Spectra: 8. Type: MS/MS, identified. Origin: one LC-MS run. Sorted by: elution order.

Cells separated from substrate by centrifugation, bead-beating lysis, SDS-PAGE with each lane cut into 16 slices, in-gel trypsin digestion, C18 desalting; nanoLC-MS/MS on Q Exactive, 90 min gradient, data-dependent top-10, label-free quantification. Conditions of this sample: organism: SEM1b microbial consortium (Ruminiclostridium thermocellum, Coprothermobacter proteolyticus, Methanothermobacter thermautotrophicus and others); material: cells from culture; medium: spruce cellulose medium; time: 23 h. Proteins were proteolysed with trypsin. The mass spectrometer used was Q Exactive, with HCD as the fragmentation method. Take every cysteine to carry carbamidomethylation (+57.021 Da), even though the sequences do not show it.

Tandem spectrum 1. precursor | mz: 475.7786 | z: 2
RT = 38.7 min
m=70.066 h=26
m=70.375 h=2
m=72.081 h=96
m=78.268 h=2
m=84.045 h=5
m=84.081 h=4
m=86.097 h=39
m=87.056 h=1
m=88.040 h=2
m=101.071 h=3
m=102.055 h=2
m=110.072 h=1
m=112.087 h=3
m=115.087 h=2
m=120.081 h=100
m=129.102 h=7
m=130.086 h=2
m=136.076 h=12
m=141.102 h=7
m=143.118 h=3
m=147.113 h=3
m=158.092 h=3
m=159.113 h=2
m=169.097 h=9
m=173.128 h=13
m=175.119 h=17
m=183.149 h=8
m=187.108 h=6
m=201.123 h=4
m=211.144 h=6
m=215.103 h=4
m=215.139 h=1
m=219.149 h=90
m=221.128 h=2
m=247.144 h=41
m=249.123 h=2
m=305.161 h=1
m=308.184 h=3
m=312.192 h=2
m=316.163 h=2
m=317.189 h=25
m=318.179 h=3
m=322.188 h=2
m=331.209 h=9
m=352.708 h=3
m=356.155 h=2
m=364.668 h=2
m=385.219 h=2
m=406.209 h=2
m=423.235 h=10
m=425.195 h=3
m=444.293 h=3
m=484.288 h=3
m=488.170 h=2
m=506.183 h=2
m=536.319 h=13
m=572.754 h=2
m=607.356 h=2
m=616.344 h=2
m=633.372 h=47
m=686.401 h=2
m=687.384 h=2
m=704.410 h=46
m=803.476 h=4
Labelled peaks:
- 70.066: P immonium
- 72.081: V immonium
- 86.097: L/I immonium
- 112.087: R-NH3 immonium
- 120.081: F immonium
- 141.102: int. AP-CO
- 158.092: y1-NH3
- 169.097: int. AP
- 175.119: y1
- 183.149: int. PL-CO
- 211.144: int. PL
- 215.139: int. LT
- 219.149: a2
- 221.128: int. TF-CO
- 247.144: b2
- 249.123: int. TF
- 305.161: y2-NH3
- 308.184: y5-H2O++
- 312.192: int. PLT
- 317.189: y5++
- 318.179: b3
- 322.188: y2
- 352.708: y6++
- 406.209: y3-NH3
- 423.235: y3
- 536.319: y4
- 616.344: y5-NH3
- 633.372: y5
- 686.401: y6-H2O
- 687.384: y6-NH3
- 704.410: y6
- 803.476: y7
Rank 1: FVAPLTFR
Probability correct: 99%
Modifications: none; Precursor mass error: +4.3 ppm; Matched intensity: 85%; Cleavages seen: 7 of 7; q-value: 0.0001

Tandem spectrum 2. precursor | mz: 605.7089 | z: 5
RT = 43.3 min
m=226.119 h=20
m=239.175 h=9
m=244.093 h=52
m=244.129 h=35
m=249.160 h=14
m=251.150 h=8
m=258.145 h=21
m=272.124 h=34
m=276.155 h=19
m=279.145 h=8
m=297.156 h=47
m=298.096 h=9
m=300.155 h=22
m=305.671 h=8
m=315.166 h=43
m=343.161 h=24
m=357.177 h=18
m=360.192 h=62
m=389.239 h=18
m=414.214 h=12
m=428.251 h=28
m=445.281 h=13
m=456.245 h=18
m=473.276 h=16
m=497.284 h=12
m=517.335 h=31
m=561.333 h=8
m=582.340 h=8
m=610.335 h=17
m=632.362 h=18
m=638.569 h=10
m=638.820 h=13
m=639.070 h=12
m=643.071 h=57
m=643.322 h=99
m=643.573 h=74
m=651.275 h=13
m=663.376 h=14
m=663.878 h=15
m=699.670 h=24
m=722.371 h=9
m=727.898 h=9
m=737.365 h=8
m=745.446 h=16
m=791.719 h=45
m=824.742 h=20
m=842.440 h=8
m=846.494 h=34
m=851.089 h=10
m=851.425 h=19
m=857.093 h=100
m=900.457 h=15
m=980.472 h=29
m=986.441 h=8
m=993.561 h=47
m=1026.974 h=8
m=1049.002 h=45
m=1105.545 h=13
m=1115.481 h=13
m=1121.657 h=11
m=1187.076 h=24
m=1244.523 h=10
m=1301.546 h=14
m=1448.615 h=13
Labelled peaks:
- 244.093: int. ADG
- 244.129: int. DK
- 251.150: int. IH
- 258.145: y2-H2O
- 272.124: int. DGV
- 276.155: y2
- 298.096: int. HC
- 300.155: b3
- 343.161: int. ADGV
- 357.177: b4
- 360.192: int. PVY
- 389.239: y3
- 414.214: int. YIH
- 428.251: a5
- 456.245: b5
- 473.276: int. PVYI
- 497.284: y8++
- 517.335: y4
- 561.333: y9++
- 610.335: int. PVYIH
- 632.362: y5
- 663.376: y11++
- 663.878: y11++ M+1
- 699.670: y17+++
- 727.898: y12++
- 737.365: y18+++
- 745.446: y6
- 791.719: y19+++
- 824.742: y20+++
- 846.494: y7
- 857.093: y21+++
- 900.457: y15++
- 980.472: y16++
- 993.561: y8
- 1049.002: y17++
- 1105.545: y18++
- 1121.657: y9
- 1187.076: y19++
Rank 1: LADGVPVYIHCSEEEGFKFTIDKLEK
Probability correct: 99%
Modifications: only the fixed ones; Precursor mass error: +4.3 ppm; Matched intensity: 63%; Cleavages seen: 19 of 25; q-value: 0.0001

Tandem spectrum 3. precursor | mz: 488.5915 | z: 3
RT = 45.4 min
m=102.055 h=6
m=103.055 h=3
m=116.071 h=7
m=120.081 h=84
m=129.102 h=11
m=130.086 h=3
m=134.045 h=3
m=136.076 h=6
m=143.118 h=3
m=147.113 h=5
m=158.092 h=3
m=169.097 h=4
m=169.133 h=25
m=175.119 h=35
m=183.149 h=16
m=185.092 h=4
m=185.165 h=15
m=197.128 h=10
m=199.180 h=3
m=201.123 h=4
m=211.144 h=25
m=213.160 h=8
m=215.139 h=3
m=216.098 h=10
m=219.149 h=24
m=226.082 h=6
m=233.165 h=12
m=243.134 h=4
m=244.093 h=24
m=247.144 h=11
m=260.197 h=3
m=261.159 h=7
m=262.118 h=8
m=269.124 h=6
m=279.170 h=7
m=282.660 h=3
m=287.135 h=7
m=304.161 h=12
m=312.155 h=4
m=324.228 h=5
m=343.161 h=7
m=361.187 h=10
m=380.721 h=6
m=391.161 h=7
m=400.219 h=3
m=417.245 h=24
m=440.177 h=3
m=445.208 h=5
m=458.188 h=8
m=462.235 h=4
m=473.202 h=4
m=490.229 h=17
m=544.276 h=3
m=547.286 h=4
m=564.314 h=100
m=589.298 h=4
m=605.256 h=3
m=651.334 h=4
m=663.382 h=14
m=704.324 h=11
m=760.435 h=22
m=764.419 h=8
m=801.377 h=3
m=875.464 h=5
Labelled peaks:
- 102.055: E immonium
- 120.081: F immonium
- 158.092: y1-NH3
- 169.133: int. PV-CO
- 175.119: y1
- 197.128: int. PV
- 215.139: int. LE-CO
- 216.098: int. NE-CO
- 219.149: a2
- 226.082: int. NE-H2O
- 233.165: int. FL-CO
- 243.134: int. LE
- 244.093: int. NE
- 247.144: b2
- 261.159: int. FL
- 262.118: int. FN
- 282.660: y4++
- 287.135: y2-NH3
- 304.161: y2
- 312.155: int. VDP
- 343.161: int. NEV
- 361.187: b3
- 380.721: y6++
- 391.161: int. FNE
- 400.219: y3-NH3
- 417.245: y3
- 458.188: int. NEVD
- 462.235: a4
- 473.202: b4-NH3
- 490.229: b4
- 547.286: y4-NH3
- 564.314: y4
- 589.298: b5
- 663.382: y5
- 704.324: b6
- 760.435: y6
- 801.377: b7
- 875.464: y7
Rank 1: VFNEVDPVFLER
Probability correct: 99%
Modifications: none; Precursor mass error: +4.8 ppm; Matched intensity: 77%; Cleavages seen: 10 of 11; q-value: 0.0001

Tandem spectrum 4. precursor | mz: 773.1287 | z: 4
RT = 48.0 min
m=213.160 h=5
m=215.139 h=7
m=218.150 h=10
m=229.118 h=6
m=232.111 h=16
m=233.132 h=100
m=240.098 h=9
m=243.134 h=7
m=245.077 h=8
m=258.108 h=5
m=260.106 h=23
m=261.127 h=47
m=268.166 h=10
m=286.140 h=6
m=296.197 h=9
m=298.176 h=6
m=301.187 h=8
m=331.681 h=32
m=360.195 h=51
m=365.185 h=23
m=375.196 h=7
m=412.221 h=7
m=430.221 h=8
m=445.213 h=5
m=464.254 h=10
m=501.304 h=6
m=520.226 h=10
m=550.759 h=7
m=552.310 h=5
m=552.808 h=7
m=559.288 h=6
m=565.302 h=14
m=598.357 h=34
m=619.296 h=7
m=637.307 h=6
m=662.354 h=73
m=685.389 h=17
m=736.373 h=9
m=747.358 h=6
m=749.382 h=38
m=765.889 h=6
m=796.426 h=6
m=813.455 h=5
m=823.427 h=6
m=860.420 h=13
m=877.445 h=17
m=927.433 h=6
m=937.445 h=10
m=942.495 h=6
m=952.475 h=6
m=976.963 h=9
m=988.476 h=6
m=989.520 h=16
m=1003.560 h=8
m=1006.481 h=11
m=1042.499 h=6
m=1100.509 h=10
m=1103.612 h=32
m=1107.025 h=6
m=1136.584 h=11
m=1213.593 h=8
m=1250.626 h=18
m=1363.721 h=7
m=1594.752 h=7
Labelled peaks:
- 213.160: int. IV
- 215.139: int. LE-CO
- 218.150: y2
- 229.118: int. EV
- 232.111: int. VC-CO
- 233.132: a2
- 240.098: int. EQ-H2O
- 243.134: int. LE
- 245.077: int. ED
- 258.108: int. EQ
- 260.106: int. VC
- 261.127: b2
- 286.140: int. VGE
- 296.197: b3-CH4SO
- 298.176: int. PTV
- 301.187: y3-CH4SO
- 331.681: y6++
- 360.195: b3
- 365.185: y3
- 375.196: y7++
- 430.221: y8-H2O++
- 445.213: int. PTVM(ox)
- 464.254: y4
- 501.304: y5-CH4SO
- 520.226: b4
- 565.302: y5
- 598.357: y6-CH4SO
- 619.296: b5
- 662.354: y6
- 685.389: y7-CH4SO
- 736.373: y26++++
- 749.382: y7
- 860.420: y8-NH3
- 877.445: y8
- 942.495: y9-CH4SO
- 976.963: b17-H2O++
- 988.476: y9-H2O
- 1006.481: y9
- 1042.499: b18++
- 1107.025: b19++
Rank 1: M(ox)IVCVGEDEVIKHVEESLEQSPTVM(ox)AK
Probability correct: 90%
Modifications: oxidation on M1 and oxidation on M25; Precursor mass error: +2.9 ppm; Matched intensity: 76%; Cleavages seen: 13 of 26; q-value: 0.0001

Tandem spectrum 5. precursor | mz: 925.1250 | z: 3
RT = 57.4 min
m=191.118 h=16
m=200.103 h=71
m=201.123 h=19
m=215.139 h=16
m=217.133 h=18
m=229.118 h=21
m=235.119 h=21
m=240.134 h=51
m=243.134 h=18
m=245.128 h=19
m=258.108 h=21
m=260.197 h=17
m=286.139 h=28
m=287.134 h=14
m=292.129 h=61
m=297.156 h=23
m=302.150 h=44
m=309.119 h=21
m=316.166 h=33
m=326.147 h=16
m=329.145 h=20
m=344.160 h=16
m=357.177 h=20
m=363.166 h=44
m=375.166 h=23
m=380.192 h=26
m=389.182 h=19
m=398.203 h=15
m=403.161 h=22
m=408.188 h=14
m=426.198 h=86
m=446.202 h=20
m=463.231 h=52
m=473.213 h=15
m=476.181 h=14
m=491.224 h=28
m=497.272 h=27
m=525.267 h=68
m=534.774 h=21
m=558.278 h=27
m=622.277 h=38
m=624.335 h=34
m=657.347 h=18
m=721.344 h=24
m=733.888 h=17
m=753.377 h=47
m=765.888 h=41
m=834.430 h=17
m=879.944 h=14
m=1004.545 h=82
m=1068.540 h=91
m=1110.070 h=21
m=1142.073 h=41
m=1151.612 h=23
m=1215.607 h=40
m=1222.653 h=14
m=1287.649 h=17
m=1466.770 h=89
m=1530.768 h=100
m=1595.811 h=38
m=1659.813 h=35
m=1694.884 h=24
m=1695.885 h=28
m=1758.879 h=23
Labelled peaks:
- 200.103: b2
- 240.134: int. PAA
- 258.108: int. AGE
- 286.139: int. GEV
- 287.134: b3
- 292.129: int. SGF
- 297.156: int. PAAG
- 302.150: int. GFP
- 316.166: int. FPA
- 326.147: b4-H2O
- 329.145: int. AAGE
- 344.160: b4
- 357.177: int. AGEV
- 389.182: int. SGFP
- 426.198: int. PAAGE
- 463.231: a5
- 473.213: b5-H2O
- 491.224: b5
- 525.267: int. PAAGEV
- 534.774: y9++
- 558.278: y5-CH4SO
- 622.277: y5
- 657.347: y6-CH4SO
- 721.344: y6
- 733.888: y13-CH4SO++
- 765.888: y13++
- 834.430: y7
- 879.944: y15++
- 1004.545: y9-CH4SO
- 1068.540: y9
- 1110.070: y21-CH4SO++
- 1142.073: y21++
- 1151.612: y10-CH4SO
- 1215.607: y10
- 1222.653: y11-CH4SO
- 1466.770: y13-CH4SO
- 1530.768: y13
- 1595.811: y14-CH4SO
- 1659.813: y14
- 1694.884: y15-CH4SO
- 1695.885: y15-CH4SO M+1
- 1758.879: y15
Rank 1: AQSGFPAAGEVVEPFAFPHLVGGWM(ox)R
Probability correct: 90%
Modifications: oxidation on M25; Precursor mass error: +1.8 ppm; Matched intensity: 76%; Cleavages seen: 12 of 25; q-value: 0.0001

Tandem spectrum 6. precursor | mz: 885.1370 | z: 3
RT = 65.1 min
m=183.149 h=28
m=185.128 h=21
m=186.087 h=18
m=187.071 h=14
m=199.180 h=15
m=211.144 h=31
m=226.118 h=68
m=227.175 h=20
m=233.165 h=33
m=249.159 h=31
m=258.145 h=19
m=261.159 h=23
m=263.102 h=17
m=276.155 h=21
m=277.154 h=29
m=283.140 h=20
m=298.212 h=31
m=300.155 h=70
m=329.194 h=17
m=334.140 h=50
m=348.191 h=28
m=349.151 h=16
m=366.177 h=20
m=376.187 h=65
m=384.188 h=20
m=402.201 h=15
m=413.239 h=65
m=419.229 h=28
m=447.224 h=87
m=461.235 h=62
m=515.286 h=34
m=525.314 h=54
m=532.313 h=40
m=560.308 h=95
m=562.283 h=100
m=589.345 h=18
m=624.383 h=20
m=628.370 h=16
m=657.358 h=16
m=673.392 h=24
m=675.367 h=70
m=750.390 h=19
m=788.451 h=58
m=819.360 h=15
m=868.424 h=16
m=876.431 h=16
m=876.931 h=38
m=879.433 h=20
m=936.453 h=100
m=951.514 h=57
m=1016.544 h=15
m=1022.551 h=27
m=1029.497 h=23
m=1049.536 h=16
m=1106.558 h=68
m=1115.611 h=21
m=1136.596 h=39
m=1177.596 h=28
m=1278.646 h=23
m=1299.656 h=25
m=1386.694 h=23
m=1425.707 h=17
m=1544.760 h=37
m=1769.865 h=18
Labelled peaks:
- 183.149: int. IP-CO
- 185.128: int. AL
- 186.087: int. NA
- 187.071: int. DA
- 199.180: int. LI-CO
- 211.144: int. IP
- 227.175: int. LI
- 233.165: a2
- 249.159: int. YL-CO
- 258.145: y2-H2O
- 261.159: b2
- 263.102: int. FD
- 276.155: y2
- 277.154: int. YL
- 298.212: int. ALI
- 300.155: int. DAL
- 334.140: int. FDA
- 348.191: a3
- 349.151: int. YNA
- 376.187: b3
- 413.239: int. DALI
- 419.229: a4
- 447.224: b4
- 461.235: y4
- 532.313: a5
- 560.308: b5
- 562.283: y5
- 657.358: y6-H2O
- 673.392: b6
- 675.367: y6
- 788.451: y7
- 876.931: y16-H2O++
- 951.514: y8
- 1022.551: y9
- 1136.596: y10
- 1299.656: y11
- 1386.694: y12
- 1544.760: y14
Rank 1: LFDALIPLPEGTSYNAYLITGQEK
Probability correct: 99%
Modifications: none; Precursor mass error: +7.7 ppm; Matched intensity: 67%; Cleavages seen: 16 of 23; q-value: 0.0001

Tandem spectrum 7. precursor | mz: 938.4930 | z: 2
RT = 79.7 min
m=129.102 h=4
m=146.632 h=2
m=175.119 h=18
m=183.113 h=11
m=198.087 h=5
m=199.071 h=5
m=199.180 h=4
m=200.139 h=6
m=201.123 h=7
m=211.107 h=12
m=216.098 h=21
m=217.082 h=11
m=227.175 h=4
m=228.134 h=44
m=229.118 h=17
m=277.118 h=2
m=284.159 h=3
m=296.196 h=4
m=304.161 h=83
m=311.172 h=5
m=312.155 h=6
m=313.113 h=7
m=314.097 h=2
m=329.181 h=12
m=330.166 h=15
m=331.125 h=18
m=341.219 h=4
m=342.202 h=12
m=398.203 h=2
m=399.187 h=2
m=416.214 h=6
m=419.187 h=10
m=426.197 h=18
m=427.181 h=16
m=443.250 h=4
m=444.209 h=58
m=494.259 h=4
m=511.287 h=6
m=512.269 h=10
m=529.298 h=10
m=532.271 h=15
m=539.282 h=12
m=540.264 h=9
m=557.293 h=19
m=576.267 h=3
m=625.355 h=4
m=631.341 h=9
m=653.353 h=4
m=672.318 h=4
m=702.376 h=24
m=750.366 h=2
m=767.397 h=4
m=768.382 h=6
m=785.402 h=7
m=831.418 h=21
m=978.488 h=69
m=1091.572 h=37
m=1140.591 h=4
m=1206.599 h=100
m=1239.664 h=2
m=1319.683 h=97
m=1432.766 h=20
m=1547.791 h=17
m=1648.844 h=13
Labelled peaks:
- 175.119: y1
- 198.087: int. NT-H2O
- 199.071: int. TD-H2O
- 199.180: int. II-CO
- 200.139: a2
- 201.123: int. DI-CO
- 211.107: b2-NH3
- 216.098: int. NT
- 217.082: int. TD
- 227.175: int. II
- 228.134: b2
- 229.118: int. DI
- 277.118: int. FE
- 304.161: y2
- 311.172: b3-H2O
- 312.155: b3-NH3
- 313.113: int. NTD-H2O
- 329.181: b3
- 330.166: int. TDI
- 331.125: int. NTD
- 342.202: int. DII
- 416.214: a4
- 419.187: y3
- 426.197: b4-H2O
- 427.181: b4-NH3
- 443.250: int. TDII
- 444.209: b4
- 529.298: a5
- 532.271: y4
- 539.282: b5-H2O
- 540.264: b5-NH3
- 557.293: b5
- 631.341: y5
- 653.353: b6-NH3
- 702.376: y6
- 767.397: b7-H2O
- 768.382: b7-NH3
- 785.402: b7
- 831.418: y7
- 978.488: y8
- 1091.572: y9
- 1206.599: y10
- 1319.683: y11
- 1432.766: y12
- 1547.791: y13
- 1648.844: y14
Rank 1: LNTDIIDIFEAVIDER
Probability correct: 98%
Modifications: none; Precursor mass error: +4.7 ppm; Matched intensity: 93%; Cleavages seen: 14 of 15; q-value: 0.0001

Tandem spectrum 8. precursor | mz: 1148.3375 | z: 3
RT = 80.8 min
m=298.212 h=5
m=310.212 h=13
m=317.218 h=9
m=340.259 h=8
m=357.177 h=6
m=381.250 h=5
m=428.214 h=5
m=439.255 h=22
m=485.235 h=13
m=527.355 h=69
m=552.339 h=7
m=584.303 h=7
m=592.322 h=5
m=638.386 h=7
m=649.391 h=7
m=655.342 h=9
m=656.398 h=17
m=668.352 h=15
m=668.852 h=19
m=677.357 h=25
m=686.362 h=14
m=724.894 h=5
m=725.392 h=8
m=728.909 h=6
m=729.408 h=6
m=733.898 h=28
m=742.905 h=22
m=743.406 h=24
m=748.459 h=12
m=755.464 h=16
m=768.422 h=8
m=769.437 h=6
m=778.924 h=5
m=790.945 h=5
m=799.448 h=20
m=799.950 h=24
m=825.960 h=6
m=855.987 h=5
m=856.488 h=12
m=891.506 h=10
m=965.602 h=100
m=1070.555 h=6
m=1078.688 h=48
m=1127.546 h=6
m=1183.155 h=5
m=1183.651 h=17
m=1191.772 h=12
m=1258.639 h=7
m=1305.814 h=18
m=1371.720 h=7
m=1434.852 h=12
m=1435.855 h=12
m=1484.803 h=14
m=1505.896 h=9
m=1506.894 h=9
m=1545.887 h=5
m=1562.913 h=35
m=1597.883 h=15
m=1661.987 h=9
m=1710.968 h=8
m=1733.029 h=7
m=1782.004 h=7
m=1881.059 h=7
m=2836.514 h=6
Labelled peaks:
- 298.212: int. ILA
- 310.212: int. PIV
- 317.218: y3
- 340.259: b3
- 357.177: int. ENI
- 381.250: int. PLVA
- 428.214: int. AENI
- 439.255: int. PIVE
- 527.355: y5
- 592.322: b11++
- 638.386: y6-H2O
- 649.391: int. PIVEPL
- 656.398: y6
- 677.357: b13-H2O++
- 686.362: b13++
- 733.898: b14-H2O++
- 742.905: b14++
- 743.406: b14++ M+1
- 755.464: y7
- 799.448: b15++
- 799.950: b15++ M+1
- 855.987: b16++
- 891.506: b17++
- 965.602: y9
- 1070.555: b10
- 1078.688: y10
- 1183.155: b23++
- 1191.772: y11
- 1305.814: y12
- 1371.720: b13
- 1434.852: y13
- 1435.855: y13 M+1
- 1484.803: b14
- 1505.896: y14
- 1506.894: y14 M+1
- 1545.887: y15-NH3
- 1562.913: y15
- 1597.883: b15
- 1661.987: y16
- 1710.968: b16
- 1733.029: y17
- 1782.004: b17
- 1881.059: b18
Rank 1: LLIGEDKGPM(ox)LSTLILAVGAENILPIVEPLVAK
Probability correct: 99%
Modifications: oxidation on M10; Precursor mass error: +3.9 ppm; Matched intensity: 79%; Cleavages seen: 19 of 32; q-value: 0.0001